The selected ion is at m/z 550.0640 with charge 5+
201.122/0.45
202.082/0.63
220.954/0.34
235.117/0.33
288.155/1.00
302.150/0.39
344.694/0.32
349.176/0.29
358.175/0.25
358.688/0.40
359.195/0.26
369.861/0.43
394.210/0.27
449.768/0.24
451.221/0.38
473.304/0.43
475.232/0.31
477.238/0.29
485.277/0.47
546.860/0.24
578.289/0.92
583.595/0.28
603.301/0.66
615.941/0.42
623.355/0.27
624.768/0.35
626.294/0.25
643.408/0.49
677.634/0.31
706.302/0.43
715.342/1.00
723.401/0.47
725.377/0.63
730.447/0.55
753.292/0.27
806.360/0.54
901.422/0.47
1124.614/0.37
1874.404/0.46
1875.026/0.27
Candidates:
- GTHHGLLANPHSIYSEMWHTQSSR: 0.99
Modifications: none; Elemental formula: C119H176N38O36S; Calculated monoisotopic mass: 2745.2830 Da; Error: +0.2 ppm; Backbone bonds with an ion: 12 of 23; From protein: Iron-sulfur clusters transporter ABCB7, mitochondrial (ABCB7, O75027); Residues: 688-711; Residues the ladder does not order: G1-L6, S12-I13, S15-M17, Q21-R24
Interpreted peaks:
201.122/0.45 [internal SI]
202.082/0.63 [unassigned]
220.954/0.34 [unassigned]
235.117/0.33 [internal PH]
288.155/1.00 [unassigned]
302.150/0.39 [b6(2+)]
344.694/0.32 [unassigned]
349.176/0.29 [y6-H2O(2+)]
358.175/0.25 [y6(2+)]
358.688/0.40 [b7(2+)]
359.195/0.26 [unassigned]
369.861/0.43 [unassigned]
394.210/0.27 [b8(2+)]
449.768/0.24 [unassigned]
451.221/0.38 [y7(2+)]
473.304/0.43 [unassigned]
475.232/0.31 [unassigned]
477.238/0.29 [y4]
485.277/0.47 [unassigned]
546.860/0.24 [unassigned]
578.289/0.92 [y5]
583.595/0.28 [y14(3+)]
603.301/0.66 [b6]
615.941/0.42 [y15(3+)]
623.355/0.27 [unassigned]
624.768/0.35 [y10(2+)]
626.294/0.25 [unassigned]
643.408/0.49 [unassigned]
677.634/0.31 [y17(3+)]
706.302/0.43 [y11(2+)]
715.342/1.00 [y6]
723.401/0.47 [unassigned]
725.377/0.63 [unassigned]
730.447/0.55 [unassigned]
753.292/0.27 [unassigned]
806.360/0.54 [y13(2+)]
901.422/0.47 [y7]
1124.614/0.37 [unassigned]
1874.404/0.46 [unassigned]
1875.026/0.27 [unassigned]

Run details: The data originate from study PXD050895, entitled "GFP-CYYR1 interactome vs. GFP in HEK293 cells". The sample analysed here came from Homo sapiens. Experimental condition: strain: HEK293; material: cell lysate; extract: GFP-Trap affinity pull-down. Cleavage enzyme: trypsin. Note that the data were acquired on Q Exactive HF-X with HCD fragmentation.